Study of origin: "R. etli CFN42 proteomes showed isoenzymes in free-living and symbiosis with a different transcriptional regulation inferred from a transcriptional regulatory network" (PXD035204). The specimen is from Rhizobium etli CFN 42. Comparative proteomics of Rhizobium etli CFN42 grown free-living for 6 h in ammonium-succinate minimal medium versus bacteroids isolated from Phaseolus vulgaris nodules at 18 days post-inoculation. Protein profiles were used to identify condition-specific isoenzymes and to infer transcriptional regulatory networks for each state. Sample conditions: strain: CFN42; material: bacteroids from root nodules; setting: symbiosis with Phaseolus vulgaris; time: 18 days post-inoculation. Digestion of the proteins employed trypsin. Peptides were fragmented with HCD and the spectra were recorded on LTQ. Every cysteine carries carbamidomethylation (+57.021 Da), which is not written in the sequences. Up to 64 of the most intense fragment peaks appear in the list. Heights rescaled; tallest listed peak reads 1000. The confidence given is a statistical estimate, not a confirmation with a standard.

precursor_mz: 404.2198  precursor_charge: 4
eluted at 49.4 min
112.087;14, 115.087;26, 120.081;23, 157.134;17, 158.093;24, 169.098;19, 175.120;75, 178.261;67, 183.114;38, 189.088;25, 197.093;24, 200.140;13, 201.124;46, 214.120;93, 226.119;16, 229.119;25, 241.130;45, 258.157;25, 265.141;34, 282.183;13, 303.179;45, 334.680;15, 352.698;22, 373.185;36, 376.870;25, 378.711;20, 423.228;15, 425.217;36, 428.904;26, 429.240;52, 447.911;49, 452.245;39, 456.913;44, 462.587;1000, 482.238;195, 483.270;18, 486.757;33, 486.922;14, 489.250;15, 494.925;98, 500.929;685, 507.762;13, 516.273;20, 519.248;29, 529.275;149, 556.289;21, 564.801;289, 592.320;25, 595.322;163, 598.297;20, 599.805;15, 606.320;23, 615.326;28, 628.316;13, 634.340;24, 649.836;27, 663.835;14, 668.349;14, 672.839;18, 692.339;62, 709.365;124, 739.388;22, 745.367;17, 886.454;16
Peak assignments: y1 +R (175.120) | y3 +GA (303.179) | y5 +PE (529.275) | y5²⁺ (265.141) | y7²⁺ +AR (378.711) | y8²⁺ +F (452.245) | y9²⁺ +Q (516.273) | y10²⁺ +P (564.801) | y10³⁺ (376.870) | y11³⁺ +R (428.904) | y12³⁺ +T (462.587) | y13³⁺ +D (500.929) | b2 +LD (229.119) | y1-NH3 (158.093) | y6-NH3 (668.349) | y6-NH3²⁺ (334.680) | y7-NH3 (739.388) | y8-NH3 (886.454) | y9-NH3²⁺ (507.762) | y10-NH3²⁺ (556.289) | y11-NH3²⁺ (634.340) | a2 (201.124) | internal PQ (226.119) | internal TR (258.157) | internal DTR (373.185) | internal TRPQ (483.270) | immonium R-NH3 (112.087) | immonium F (120.081)
Likeliest peptide: LDTRPQFARPEGAR (prob. 99%)
PTMs: none
Molecular formula: C69H112N24O21
Precursor mass error: +4.1 ppm
Cleavages seen: 10 of 13
Source protein: Outer membrane protein, OmpA family (RHE_CH02417, Q2K7J1)
Location: 441-454
Organism: Rhizobium etli
Order not shown by the fragments: A8-R9, P10-E11, G12-A13
Looks chimeric with: VNIGSYR/2 at m/z 404.72, with b2 (214.120) | y3 (425.217) | y4 (482.238) | y5 (595.322) | y6 (709.365)